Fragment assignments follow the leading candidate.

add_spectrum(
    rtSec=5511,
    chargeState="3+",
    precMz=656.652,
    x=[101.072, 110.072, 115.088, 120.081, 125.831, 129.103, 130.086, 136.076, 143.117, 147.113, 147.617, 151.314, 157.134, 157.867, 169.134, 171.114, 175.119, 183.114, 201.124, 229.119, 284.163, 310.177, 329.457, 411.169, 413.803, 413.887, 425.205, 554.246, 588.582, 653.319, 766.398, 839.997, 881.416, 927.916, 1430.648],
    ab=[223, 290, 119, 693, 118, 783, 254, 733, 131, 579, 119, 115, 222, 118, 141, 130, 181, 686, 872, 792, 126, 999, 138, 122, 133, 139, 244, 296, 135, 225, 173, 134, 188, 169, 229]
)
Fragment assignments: 147.113 [y1 +K], 310.177 [y2 +Y], 425.205 [y3 +D], 554.246 [y4 +E], 653.319 [y5 +V], 766.398 [y6 +L], 881.416 [y7 +D], 229.119 [b2 +LD], 129.103 [y1-18], 130.086 [y1-17], 201.124 [a2], 101.072 [imm Q], 136.076 [imm Y]
Peptide call: LDSELRNMQDLVEDYK - very strong
Calculated monoisotopic mass: 1966.9306 Da
Matched intensity: 59%
Organism: Mus musculus
Order taken from the database: L1-D2, S3-Q9

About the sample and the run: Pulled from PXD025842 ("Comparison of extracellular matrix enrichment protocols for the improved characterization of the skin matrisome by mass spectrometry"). Organism of origin: Mus musculus. Recorded for this sample: material: back skin; extract: enzymatic decellularization (phospholipase A2). Peptides were produced with trypsin as the protease. MS instrument: Q Exactive HF.